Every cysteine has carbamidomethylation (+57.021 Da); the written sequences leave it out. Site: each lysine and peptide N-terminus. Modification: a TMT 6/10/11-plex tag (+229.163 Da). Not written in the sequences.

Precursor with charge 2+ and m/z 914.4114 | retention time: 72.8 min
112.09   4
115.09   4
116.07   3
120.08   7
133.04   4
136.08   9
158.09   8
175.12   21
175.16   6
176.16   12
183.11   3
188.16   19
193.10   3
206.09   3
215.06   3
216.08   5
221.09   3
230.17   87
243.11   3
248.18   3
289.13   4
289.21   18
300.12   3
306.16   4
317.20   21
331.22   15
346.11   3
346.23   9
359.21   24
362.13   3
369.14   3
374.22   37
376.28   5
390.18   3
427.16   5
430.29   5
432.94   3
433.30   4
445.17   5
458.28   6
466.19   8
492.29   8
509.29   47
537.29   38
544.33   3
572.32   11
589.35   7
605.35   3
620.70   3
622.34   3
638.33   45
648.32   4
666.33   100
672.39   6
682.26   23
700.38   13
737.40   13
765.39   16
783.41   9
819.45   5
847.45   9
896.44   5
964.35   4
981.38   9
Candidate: EVNQFPSDSECMR
Probability: 0.99
Alternative assignments: -
Modifications: only the fixed ones
Chemical formula: C72[13C]4H119N20[15N]O27S2
Calculated monoisotopic mass: 1826.8130 Da
Mass error: -2.6 ppm
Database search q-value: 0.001
Species: Homo sapiens
Order not shown by the fragments: P6-D8, S9-E10
Marked peaks:
- tag ion, 230.17
- b1, 359.21
- y5, 682.26
- y1, 175.12
- a1, 331.22
- b4, 700.38
- b3, 572.32
- b5, 847.45
- y8, 981.38
- y3, 466.19
- y1-NH3, 158.09
- immonium F, 120.08
- b2, 458.28
- a4, 672.39
- a2, 430.29
- a5, 819.45
- y8-NH3, 964.35
- immonium R-NH3, 112.09
- y2-NH3, 289.13
- immonium C(cam), 133.04
- y2, 306.16
- PSD internal, 300.12
- NQF internal, 390.18
- a3, 544.33

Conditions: Biological source: Homo sapiens. Experimental condition: strain: KKU-100; material: biliary tract cancer cells; extract: whole proteome. Proteolytic enzyme: trypsin. Acquisition instrument: Q Exactive.